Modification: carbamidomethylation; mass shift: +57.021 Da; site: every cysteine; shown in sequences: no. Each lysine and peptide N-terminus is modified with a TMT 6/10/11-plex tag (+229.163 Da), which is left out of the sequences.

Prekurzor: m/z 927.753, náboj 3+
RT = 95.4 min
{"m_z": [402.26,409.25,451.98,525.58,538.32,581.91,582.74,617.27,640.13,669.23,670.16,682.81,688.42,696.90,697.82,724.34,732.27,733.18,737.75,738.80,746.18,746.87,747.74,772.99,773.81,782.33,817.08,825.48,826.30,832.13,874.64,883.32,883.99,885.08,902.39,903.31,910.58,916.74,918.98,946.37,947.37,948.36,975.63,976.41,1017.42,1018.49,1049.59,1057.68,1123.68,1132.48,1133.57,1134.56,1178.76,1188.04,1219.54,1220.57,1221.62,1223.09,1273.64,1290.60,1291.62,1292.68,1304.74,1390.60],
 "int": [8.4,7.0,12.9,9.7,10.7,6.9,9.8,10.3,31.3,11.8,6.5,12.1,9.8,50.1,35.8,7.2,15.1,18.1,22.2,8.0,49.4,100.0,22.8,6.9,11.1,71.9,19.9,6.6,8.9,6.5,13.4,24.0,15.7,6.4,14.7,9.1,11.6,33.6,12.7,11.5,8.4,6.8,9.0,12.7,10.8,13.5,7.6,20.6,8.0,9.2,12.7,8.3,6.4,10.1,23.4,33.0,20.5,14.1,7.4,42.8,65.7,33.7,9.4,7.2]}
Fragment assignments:
409.25: y3
538.32: y4
669.23: y5
832.13: y6
946.37: y7
1017.42: y8
1132.48: y9
1219.54: y10
1290.60: y11
1018.49: y18++
617.27: b3
402.26: b5++
902.39: b6
451.98: b6++
1049.59: b7
525.58: b7++
640.13: b9++
696.90: b10++
782.33: b12++
825.48: b13++
883.32: b14++
975.63: b16++
1273.64: y11-NH3
772.99: b12-H2O++
746.18: b4 or b11++
670.16: y5 isotope
903.31: b6 isotope
947.37: y7 isotope
Proposed peptide: YSHEGVFNDNVASDANYMEAYR
Conf.: very high, 99%
Other contenders: none
PTMs: only the fixed ones
Elemental formula: C118[13C]4H174N31[15N]O41S
Calculated monoisotopic mass: 2780.2339 Da
Share of listed intensity explained: 42%
Backbone bonds with an ion: 16 of 21
Neutral mass: 2780.237 Da
Peptide ends: one end was not made by the enzyme

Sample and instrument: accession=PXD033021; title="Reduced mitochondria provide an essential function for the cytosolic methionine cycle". Sample organism: Paratrimastix pyriformis. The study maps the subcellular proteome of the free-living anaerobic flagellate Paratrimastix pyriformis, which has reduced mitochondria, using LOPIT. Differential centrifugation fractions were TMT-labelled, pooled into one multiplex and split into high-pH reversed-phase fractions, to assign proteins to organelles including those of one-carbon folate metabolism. Digested with trypsin. These are CID spectra acquired on Orbitrap Fusion. Low-resolution MS/MS; allow 0.5 m/z on fragment masses.